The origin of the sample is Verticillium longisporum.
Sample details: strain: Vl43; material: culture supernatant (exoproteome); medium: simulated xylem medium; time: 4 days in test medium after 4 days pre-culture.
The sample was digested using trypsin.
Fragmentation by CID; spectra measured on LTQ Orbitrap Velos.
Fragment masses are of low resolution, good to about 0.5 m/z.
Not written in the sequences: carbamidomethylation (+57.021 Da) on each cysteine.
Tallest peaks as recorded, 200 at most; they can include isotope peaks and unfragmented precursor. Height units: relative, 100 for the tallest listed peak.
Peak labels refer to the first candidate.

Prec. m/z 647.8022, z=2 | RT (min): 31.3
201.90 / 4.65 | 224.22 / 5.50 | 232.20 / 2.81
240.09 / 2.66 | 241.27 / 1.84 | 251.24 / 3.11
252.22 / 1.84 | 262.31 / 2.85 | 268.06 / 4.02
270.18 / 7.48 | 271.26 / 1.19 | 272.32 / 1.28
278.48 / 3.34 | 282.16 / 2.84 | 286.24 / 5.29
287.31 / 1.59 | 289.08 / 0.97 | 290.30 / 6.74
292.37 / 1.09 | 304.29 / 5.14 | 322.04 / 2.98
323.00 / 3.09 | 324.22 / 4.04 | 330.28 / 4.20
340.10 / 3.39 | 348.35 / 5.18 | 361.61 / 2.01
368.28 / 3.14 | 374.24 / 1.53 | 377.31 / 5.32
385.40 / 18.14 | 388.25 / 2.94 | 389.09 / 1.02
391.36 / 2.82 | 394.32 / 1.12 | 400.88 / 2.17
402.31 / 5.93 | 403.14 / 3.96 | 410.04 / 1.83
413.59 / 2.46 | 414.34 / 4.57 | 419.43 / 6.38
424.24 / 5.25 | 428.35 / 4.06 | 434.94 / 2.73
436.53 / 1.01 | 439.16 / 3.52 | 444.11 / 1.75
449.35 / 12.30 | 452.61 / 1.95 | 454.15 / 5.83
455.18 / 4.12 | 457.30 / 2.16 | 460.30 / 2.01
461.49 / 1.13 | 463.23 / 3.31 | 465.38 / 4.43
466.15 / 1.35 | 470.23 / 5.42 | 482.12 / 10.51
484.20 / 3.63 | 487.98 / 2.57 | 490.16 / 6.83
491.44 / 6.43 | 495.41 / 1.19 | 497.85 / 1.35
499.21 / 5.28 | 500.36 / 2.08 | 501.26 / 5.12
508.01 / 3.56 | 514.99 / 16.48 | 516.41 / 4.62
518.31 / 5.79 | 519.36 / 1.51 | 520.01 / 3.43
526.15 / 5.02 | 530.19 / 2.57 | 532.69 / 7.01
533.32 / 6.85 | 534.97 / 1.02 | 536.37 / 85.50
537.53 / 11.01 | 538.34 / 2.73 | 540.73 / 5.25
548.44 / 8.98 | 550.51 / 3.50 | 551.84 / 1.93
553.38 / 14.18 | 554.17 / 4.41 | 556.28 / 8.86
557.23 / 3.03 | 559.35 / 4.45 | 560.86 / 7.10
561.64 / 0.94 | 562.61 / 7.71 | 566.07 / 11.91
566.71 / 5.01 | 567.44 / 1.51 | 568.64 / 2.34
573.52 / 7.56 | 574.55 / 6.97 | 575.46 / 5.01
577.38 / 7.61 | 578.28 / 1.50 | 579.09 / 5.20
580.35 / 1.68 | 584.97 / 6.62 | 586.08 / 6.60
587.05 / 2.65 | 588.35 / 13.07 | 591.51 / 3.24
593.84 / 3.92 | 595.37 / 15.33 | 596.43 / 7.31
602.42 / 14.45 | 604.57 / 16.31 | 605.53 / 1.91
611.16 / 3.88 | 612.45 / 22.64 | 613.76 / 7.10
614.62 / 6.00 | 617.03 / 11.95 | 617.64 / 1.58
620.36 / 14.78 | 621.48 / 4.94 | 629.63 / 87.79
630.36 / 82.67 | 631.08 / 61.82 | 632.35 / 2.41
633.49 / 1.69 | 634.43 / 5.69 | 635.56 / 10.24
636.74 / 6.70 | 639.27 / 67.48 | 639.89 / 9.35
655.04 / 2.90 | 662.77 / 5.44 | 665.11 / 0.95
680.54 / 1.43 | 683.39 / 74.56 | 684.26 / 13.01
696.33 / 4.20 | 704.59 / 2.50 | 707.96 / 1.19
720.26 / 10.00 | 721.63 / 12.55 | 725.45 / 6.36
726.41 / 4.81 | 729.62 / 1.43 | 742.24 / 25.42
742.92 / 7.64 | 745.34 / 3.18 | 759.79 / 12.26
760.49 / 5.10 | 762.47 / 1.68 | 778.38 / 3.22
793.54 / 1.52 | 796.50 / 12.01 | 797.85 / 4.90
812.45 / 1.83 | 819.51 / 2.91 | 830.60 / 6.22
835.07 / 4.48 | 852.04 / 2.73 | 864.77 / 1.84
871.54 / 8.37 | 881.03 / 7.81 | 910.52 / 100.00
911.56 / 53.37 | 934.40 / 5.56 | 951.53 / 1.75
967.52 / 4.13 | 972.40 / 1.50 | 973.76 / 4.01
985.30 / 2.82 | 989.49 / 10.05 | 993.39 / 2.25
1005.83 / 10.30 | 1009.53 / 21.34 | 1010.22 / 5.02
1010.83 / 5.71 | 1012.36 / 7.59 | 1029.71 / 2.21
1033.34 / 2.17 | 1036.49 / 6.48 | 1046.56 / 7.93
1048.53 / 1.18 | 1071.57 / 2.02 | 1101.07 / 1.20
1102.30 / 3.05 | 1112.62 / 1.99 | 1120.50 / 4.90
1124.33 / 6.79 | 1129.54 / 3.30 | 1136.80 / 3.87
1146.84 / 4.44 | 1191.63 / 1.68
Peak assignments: 232.20 -> y2 +GR, 449.35 -> y4 +CG, 536.37 -> y5 +S, 683.39 -> y6 +F, 796.50 -> y7 +L, 910.52 -> y8 +N, 1009.53 -> y9 +V, 286.24 -> b3 +NGN, 385.40 -> b4 +V, 612.45 -> b6 +NL, 518.31 -> y5-H2O, 553.38 -> y10-H2O++, 368.28 -> b4-NH3, 595.37 -> b6-NH3, 989.49 -> b9-NH3, 1046.56 -> b10-NH3, 639.27 -> precursor-H2O++, 537.53 -> y5 isotope, 596.43 -> b6-NH3 isotope, 684.26 -> y6 isotope, 911.56 -> y8 isotope
Best candidate: NGNVNLFSCGGR
Probability: 0.99
Mods: only the fixed ones | Elemental formula: C52H83N19O18S | Monoisotopic mass: 1293.5884 Da | Precursor error: +1.1 ppm | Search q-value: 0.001 | Stretches of unproven order: N1-N3, C9-G10, G11-R12